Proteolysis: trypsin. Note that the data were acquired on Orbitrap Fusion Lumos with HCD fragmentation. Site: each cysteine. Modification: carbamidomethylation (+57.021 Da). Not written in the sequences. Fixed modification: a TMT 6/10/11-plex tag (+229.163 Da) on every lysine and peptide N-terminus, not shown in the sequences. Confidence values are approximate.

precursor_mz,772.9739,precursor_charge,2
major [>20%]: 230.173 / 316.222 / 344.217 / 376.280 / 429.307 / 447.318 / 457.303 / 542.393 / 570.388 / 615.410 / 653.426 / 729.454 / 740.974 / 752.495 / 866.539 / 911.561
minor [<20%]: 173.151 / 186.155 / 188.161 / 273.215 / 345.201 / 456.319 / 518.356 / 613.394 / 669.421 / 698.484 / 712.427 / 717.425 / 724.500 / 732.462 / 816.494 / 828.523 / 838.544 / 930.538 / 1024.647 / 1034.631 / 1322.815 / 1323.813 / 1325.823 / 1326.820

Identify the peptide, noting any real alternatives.
NIIM(ox)VNPAAK
Confidence: 99%
Runners-up: none in contention

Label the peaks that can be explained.
230.173,cleaved tag
316.222,a1
344.217,b1
376.280,y1
429.307,a2
447.318,y2
457.303,b2
518.356,y3
542.393,a3
570.388,b3
615.410,y4
653.426,b4-CH4SO
712.427,y5-NH3
717.425,b4
729.454,y5
740.974,prec-CH4SO++
752.495,b5-CH4SO
816.494,b5
828.523,y6
866.539,b6-CH4SO
911.561,y7-CH4SO
930.538,b6
1024.647,y8-CH4SO
1034.631,b8-CH4SO

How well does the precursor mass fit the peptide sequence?
That is an error of +11.0 ppm, since the calculated m/z is 772.9654.

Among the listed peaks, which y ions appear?
y1, y2, y3, y4, y5 and y6.

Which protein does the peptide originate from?
Electron transfer flavoprotein small subunit (Dhaf_2776, B8FX81), residues 264 to 273.